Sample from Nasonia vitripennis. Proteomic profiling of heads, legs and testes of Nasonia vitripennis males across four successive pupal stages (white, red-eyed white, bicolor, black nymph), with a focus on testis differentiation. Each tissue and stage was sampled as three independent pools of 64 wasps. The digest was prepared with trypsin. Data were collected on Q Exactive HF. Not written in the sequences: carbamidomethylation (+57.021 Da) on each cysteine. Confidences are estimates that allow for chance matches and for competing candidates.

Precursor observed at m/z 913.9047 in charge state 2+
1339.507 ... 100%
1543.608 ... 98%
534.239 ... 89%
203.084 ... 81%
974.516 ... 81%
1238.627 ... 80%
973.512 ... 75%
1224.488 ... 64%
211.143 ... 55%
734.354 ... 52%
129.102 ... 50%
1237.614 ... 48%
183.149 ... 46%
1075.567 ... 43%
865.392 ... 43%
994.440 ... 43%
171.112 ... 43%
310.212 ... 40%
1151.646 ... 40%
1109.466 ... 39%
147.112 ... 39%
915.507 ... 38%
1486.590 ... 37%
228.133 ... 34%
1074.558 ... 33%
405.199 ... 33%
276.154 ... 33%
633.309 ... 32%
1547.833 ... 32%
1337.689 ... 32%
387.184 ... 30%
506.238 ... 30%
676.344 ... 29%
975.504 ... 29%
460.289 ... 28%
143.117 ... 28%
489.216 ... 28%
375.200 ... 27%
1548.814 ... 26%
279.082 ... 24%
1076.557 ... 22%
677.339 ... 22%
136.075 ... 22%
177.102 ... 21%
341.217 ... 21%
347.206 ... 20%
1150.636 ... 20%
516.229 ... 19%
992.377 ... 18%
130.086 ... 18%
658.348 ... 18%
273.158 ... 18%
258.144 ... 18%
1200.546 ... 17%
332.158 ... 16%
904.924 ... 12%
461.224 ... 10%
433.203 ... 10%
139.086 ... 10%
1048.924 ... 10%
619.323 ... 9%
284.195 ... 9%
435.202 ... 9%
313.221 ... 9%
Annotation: y1 +K (147.112) | y2 +E (276.154) | y3 +E (405.199) | y4 +E (534.239) | y5 +V (633.309) | y6 +T (734.354) | y7 +M (865.392) | y8 +E (994.440) | y9 +D (1109.466) | y10 +D (1224.488) | y11 +D (1339.507) | y12 +F (1486.590) | y13 +G (1543.608) | b2 +LG (171.112) | b3 +L (284.195) | b4 +G (341.217) | y1-H2O (129.102) | y1-NH3 (130.086) | y2-H2O (258.144) | y3-H2O (387.184) | y4-H2O (516.229) | y8-NH3^2+ (489.216) | a2 (143.117) | a4 (313.221) | int. GLG (228.133) | int. GLGF (375.200)
Sequence: LGLGFDDDEMTVEEEK (0.99)
Modified residues: none
Theoretical neutral mass: 1825.7928 Da
Precursor error: +1.1 ppm
Cleavages seen: 14 of 15
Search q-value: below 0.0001
Observed mass: 1825.795 Da